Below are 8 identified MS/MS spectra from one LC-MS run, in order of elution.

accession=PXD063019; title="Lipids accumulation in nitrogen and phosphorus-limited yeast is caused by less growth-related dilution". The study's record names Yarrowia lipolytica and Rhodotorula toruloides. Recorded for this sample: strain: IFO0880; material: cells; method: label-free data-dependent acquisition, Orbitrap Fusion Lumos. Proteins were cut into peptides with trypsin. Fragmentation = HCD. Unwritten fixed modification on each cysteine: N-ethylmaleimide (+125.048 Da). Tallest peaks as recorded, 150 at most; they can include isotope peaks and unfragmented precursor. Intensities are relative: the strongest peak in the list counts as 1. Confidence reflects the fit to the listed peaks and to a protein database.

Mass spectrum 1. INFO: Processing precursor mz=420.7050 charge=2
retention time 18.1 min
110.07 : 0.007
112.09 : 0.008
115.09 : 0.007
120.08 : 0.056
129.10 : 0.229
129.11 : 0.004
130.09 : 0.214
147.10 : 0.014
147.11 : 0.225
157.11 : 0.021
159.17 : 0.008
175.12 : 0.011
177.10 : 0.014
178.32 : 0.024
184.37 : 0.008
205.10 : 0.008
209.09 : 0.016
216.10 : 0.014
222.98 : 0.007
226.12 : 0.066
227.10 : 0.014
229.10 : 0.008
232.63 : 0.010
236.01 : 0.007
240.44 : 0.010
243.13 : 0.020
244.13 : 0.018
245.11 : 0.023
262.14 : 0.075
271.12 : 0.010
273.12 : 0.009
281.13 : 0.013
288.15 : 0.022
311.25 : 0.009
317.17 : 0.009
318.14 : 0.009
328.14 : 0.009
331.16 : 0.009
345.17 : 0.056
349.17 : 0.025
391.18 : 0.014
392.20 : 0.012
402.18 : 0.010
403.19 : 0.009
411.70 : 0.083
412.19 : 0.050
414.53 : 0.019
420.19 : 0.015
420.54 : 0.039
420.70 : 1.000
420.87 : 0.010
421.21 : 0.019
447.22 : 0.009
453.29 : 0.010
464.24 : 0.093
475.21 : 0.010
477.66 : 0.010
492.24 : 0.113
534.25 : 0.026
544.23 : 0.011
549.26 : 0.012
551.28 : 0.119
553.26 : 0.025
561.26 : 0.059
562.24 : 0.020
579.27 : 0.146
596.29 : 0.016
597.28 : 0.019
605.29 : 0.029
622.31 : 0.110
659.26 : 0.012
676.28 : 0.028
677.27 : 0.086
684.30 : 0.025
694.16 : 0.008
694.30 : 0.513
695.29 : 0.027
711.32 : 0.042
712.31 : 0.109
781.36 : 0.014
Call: RMGFSDK
Estimated confidence: almost certain, 99%
Modified residues: none
Neutral mass: 839.395 Da
Order not fixed by the main ion series: none
Peak annotations: [(147.11, "y1"), (262.14, "y2"), (349.17, "y3"), (553.26, "y5"), (684.30, "y6"), (288.15, "b2"), (345.17, "b3"), (492.24, "b4"), (579.27, "b5"), (694.30, "b6"), (129.10, "y1-H2O"), (130.09, "y1-NH3"), (244.13, "y2-H2O"), (245.11, "y2-NH3"), (331.16, "y3-H2O"), (271.12, "b2-NH3"), (328.14, "b3-NH3"), (475.21, "b4-NH3"), (561.26, "b5-H2O"), (562.24, "b5-NH3"), (281.13, "b5-H2O++"), (676.28, "b6-H2O"), (677.27, "b6-NH3"), (129.11, "a1"), (317.17, "a3"), (464.24, "a4"), (551.28, "a5"), (411.70, "prec-H2O++"), (412.19, "prec-NH3++"), (420.70, "prec++"), (177.10, "int GF-CO"), (205.10, "int GF"), (112.09, "immonium R-NH3"), (120.08, "immonium F"), (421.21, "prec++ 13C")]

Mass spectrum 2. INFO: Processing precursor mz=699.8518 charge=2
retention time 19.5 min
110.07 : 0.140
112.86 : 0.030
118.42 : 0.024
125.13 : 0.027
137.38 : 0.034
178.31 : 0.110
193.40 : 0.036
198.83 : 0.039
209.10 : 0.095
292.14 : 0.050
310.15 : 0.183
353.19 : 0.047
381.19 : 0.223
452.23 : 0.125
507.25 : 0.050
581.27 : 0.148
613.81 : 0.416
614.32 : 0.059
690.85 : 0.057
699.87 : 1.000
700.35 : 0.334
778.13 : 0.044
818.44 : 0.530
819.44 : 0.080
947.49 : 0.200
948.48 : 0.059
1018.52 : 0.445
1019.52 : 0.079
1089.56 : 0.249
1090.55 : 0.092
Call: ATHAAEPLTASSSR
Estimated confidence: highly likely, 90%
Modified residues: none
Neutral mass: 1397.689 Da
Order not fixed by the main ion series: A1-T2, P7-T9, A10-R14
Peak annotations: [(507.25, "y5"), (818.44, "y8"), (947.49, "y9"), (1018.52, "y10"), (1089.56, "y11"), (613.81, "y12++"), (310.15, "b3"), (381.19, "b4"), (452.23, "b5"), (581.27, "b6"), (292.14, "b3-H2O"), (353.19, "a4"), (690.85, "prec-H2O++"), (209.10, "int HA"), (110.07, "immonium H"), (614.32, "y12++ 13C"), (819.44, "y8 13C"), (1019.52, "y10 13C")]

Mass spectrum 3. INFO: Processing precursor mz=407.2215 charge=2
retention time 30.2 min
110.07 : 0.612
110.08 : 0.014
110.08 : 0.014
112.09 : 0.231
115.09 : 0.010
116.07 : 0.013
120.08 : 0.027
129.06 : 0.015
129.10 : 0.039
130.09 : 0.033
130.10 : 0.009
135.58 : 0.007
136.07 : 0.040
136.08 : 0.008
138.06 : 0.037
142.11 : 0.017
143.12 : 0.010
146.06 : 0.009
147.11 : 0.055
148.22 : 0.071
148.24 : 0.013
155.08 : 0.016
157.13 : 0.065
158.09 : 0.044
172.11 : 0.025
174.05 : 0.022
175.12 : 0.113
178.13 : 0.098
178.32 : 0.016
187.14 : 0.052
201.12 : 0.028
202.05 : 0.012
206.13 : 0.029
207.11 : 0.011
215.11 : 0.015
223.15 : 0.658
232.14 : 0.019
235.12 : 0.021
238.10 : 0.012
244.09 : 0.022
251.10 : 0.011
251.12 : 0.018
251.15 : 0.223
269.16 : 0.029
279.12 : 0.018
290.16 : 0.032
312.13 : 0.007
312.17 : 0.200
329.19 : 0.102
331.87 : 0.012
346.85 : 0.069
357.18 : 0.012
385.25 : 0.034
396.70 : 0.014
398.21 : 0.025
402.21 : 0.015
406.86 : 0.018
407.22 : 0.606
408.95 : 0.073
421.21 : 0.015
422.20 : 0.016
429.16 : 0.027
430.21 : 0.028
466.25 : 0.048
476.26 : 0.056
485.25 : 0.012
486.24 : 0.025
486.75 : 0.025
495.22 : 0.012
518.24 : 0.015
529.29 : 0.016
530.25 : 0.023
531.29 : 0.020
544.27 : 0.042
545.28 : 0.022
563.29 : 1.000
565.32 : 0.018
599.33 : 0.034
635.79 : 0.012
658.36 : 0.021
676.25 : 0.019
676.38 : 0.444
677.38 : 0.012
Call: HISFPGR
Estimated confidence: almost certain, 99%
Modified residues: none
Neutral mass: 812.428 Da
Order not fixed by the main ion series: none
Peak annotations: [(175.12, "y1"), (232.14, "y2"), (329.19, "y3"), (476.26, "y4"), (563.29, "y5"), (676.38, "y6"), (251.15, "b2"), (485.25, "b4"), (158.09, "y1-NH3"), (215.11, "y2-NH3"), (312.17, "y3-NH3"), (545.28, "y5-H2O"), (658.36, "y6-H2O"), (223.15, "a2"), (398.21, "prec-H2O++"), (407.22, "prec++"), (155.08, "int PG"), (201.12, "int IS"), (110.07, "immonium H"), (112.09, "immonium R-NH3"), (120.08, "immonium F"), (677.38, "y6 13C")]

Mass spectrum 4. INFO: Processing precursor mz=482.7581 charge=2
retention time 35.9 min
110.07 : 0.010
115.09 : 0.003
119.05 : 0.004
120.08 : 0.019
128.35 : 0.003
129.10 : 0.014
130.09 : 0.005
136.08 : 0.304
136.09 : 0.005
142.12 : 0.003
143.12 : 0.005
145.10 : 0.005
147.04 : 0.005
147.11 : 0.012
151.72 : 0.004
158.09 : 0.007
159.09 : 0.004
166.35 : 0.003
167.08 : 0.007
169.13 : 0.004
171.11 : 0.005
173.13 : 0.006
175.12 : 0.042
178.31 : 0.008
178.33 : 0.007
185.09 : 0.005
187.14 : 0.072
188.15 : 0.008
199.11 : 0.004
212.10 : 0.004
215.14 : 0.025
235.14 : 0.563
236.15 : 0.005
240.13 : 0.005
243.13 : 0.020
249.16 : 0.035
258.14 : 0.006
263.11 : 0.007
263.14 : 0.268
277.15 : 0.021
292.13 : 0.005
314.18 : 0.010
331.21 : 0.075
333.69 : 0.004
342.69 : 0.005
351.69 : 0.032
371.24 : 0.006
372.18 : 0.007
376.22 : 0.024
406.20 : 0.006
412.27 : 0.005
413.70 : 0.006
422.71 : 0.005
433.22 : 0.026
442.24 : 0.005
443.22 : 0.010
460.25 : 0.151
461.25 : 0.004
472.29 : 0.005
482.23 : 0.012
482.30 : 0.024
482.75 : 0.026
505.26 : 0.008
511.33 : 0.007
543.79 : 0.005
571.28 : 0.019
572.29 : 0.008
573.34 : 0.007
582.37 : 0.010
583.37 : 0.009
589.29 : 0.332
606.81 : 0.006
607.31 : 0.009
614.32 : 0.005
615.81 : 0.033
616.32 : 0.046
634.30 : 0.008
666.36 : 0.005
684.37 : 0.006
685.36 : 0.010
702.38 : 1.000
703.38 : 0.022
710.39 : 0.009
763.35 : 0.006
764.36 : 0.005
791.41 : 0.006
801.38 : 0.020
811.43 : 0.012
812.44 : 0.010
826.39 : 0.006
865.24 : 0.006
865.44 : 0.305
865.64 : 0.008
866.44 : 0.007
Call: VYLEEGVR
Estimated confidence: almost certain, 99%
Modified residues: none
Neutral mass: 963.502 Da
Order not fixed by the main ion series: G6-V7
Peak annotations: [(175.12, "y1"), (331.21, "y3"), (460.25, "y4"), (589.29, "y5"), (702.38, "y6"), (351.69, "y6++"), (865.44, "y7"), (433.22, "y7++"), (263.14, "b2"), (376.22, "b3"), (505.26, "b4"), (634.30, "b5"), (158.09, "y1-NH3"), (314.18, "y3-NH3"), (442.24, "y4-H2O"), (443.22, "y4-NH3"), (571.28, "y5-H2O"), (684.37, "y6-H2O"), (342.69, "y6-H2O++"), (235.14, "a2"), (215.14, "int LE-CO"), (243.13, "int LE"), (249.16, "int YL-CO"), (277.15, "int YL"), (372.18, "int LEE"), (406.20, "int YLE"), (136.08, "immonium Y"), (236.15, "a2 13C"), (461.25, "y4 13C"), (572.29, "y5-H2O 13C"), (703.38, "y6 13C"), (866.44, "y7 13C")]

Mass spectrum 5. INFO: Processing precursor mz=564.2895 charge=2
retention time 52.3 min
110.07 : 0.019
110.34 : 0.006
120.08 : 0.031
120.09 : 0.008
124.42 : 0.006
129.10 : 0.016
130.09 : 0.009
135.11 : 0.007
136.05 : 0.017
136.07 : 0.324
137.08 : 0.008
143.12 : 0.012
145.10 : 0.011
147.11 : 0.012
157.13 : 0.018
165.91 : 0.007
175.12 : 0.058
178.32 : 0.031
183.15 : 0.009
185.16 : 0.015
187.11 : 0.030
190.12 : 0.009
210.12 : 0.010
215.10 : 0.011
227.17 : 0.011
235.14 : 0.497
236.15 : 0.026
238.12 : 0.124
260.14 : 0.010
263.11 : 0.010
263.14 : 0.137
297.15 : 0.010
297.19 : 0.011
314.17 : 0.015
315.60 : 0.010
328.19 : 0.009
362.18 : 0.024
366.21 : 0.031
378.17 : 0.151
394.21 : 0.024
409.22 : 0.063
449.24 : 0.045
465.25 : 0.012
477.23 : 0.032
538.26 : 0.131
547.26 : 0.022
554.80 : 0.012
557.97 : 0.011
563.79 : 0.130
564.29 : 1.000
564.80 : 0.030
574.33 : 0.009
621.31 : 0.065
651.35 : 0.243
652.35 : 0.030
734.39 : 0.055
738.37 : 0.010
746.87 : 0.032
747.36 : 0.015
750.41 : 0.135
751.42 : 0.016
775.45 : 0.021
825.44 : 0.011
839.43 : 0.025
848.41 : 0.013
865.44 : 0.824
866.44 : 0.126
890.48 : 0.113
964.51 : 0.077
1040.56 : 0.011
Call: YVDVIEAYR
Estimated confidence: almost certain, 99%
Modified residues: none
Neutral mass: 1126.564 Da
Order not fixed by the main ion series: A7-Y8
Peak annotations: [(175.12, "y1"), (409.22, "y3"), (538.26, "y4"), (651.35, "y5"), (750.41, "y6"), (865.44, "y7"), (964.51, "y8"), (263.14, "b2"), (378.17, "b3"), (477.23, "b4"), (848.41, "y7-NH3"), (235.14, "a2"), (449.24, "a4"), (564.29, "prec++"), (187.11, "int VD-CO"), (215.10, "int VD"), (314.17, "int VDV"), (136.07, "immonium Y"), (137.08, "immonium Y 13C"), (236.15, "a2 13C"), (564.80, "prec++ 13C"), (652.35, "y5 13C"), (751.42, "y6 13C"), (866.44, "y7 13C")]

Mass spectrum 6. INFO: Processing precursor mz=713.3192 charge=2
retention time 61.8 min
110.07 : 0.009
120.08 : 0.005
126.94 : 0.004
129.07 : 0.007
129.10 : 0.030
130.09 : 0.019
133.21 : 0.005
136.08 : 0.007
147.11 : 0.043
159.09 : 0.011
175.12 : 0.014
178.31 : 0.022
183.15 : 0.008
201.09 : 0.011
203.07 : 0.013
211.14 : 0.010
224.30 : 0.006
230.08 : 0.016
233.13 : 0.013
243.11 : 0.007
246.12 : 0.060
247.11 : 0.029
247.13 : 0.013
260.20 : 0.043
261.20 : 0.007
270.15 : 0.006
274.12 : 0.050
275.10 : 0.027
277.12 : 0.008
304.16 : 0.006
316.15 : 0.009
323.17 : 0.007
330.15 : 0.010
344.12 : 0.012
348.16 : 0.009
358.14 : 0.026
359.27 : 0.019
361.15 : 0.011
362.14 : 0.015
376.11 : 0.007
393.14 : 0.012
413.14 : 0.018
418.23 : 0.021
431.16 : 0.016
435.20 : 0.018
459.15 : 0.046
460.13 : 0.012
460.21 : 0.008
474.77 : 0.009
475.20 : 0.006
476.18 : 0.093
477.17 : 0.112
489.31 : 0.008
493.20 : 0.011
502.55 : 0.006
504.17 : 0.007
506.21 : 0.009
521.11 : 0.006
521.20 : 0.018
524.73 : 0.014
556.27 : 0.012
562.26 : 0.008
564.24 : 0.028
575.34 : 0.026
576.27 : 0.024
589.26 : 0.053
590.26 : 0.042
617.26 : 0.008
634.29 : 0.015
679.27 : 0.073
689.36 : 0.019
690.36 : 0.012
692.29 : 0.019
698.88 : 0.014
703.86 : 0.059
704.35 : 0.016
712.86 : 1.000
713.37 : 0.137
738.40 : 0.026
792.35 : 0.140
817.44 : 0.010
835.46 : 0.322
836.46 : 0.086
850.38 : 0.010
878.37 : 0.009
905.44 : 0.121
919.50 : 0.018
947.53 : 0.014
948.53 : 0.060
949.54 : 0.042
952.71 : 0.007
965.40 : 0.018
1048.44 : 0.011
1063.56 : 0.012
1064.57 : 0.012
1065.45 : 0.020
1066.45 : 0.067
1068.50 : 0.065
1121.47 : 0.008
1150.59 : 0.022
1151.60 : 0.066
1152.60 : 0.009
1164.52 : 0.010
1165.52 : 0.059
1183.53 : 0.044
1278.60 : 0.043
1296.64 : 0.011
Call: GANDYLLDEMER
Estimated confidence: almost certain, 99%
Modified residues: none
Neutral mass: 1424.624 Da
Order not fixed by the main ion series: G1-A2
Peak annotations: [(175.12, "y1"), (304.16, "y2"), (435.20, "y3"), (564.24, "y4"), (679.27, "y5"), (792.35, "y6"), (905.44, "y7"), (1068.50, "y8"), (1183.53, "y9"), (129.07, "b2"), (243.11, "b3"), (358.14, "b4"), (521.20, "b5"), (634.29, "b6"), (1165.52, "y9-H2O"), (617.26, "b6-NH3"), (493.20, "a5"), (393.14, "int NDY"), (136.08, "immonium Y")]
Probably mixed in: AEQVIHGALPGVSWADDSER, charge 3, m/z 713.01; its peaks: b2 201.09, y6 692.29, y7 878.37, b9 919.50, y8 965.40

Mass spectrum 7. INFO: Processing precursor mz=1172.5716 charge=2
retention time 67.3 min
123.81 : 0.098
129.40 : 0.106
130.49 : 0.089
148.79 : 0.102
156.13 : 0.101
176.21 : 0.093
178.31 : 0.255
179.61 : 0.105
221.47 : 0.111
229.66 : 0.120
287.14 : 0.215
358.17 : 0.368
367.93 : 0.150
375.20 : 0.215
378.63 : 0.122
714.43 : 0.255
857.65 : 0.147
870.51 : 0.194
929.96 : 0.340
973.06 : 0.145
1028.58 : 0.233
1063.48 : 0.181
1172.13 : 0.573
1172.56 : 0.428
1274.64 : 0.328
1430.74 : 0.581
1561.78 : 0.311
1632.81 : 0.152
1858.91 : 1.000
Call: TGQAQPEAMGVMDSAGVQIAQVR
Estimated confidence: highly likely, 90%
Modified residues: none
Neutral mass: 2343.129 Da
Order not fixed by the main ion series: T1-Q3, P6-E7, G10-V11, M12-D13, S14-A15, G16-V17, Q18-R23
Peak annotations: [(714.43, "y6"), (870.51, "y8"), (1028.58, "y10"), (1274.64, "y12"), (1430.74, "y14"), (1561.78, "y15"), (1632.81, "y16"), (1858.91, "y18"), (929.96, "y18++"), (287.14, "b3"), (358.17, "b4")]

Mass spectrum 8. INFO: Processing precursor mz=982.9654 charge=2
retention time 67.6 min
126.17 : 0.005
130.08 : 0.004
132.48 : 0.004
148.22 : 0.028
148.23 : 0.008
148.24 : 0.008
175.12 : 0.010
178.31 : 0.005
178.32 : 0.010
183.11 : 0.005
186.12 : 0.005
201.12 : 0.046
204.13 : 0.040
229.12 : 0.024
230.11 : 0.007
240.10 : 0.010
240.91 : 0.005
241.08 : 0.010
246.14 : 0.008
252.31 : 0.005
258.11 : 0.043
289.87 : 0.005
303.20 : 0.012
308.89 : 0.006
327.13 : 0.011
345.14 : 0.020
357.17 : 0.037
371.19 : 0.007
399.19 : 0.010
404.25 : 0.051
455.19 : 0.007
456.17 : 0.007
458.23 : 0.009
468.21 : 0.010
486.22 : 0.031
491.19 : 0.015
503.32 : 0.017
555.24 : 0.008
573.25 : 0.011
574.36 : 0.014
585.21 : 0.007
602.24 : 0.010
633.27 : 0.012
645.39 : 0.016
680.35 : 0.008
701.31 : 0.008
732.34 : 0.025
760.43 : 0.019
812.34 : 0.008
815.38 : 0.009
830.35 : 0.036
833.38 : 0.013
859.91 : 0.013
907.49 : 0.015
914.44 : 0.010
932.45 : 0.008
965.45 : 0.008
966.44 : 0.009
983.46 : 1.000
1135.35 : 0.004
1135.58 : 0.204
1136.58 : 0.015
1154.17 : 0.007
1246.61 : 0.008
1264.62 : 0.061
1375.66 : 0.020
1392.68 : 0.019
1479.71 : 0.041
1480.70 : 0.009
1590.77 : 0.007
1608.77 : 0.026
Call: DLQESQEPMFDAAVTVGK
Estimated confidence: almost certain, 99%
Modified residues: none
Neutral mass: 1963.916 Da
Order not fixed by the main ion series: D1-L2, P8-M9, G17-K18
Peak annotations: [(204.13, "y2"), (303.20, "y3"), (404.25, "y4"), (503.32, "y5"), (574.36, "y6"), (645.39, "y7"), (760.43, "y8"), (907.49, "y9"), (1135.58, "y11"), (1264.62, "y12"), (1392.68, "y13"), (1479.71, "y14"), (1608.77, "y15"), (229.12, "b2"), (357.17, "b3"), (486.22, "b4"), (573.25, "b5"), (701.31, "b6"), (830.35, "b7"), (130.08, "y1-NH3"), (186.12, "y2-H2O"), (1246.61, "y12-H2O"), (1375.66, "y13-NH3"), (859.91, "y16-H2O++"), (468.21, "b4-H2O"), (555.24, "b5-H2O"), (812.34, "b7-H2O"), (201.12, "a2"), (458.23, "a4"), (230.11, "int QE-CO"), (240.10, "int QE-H2O"), (258.11, "int QE"), (327.13, "int QES-H2O"), (345.14, "int QES"), (371.19, "int LQE"), (491.19, "int PMFD"), (633.27, "int PMFDAA"), (1136.58, "y11 13C")]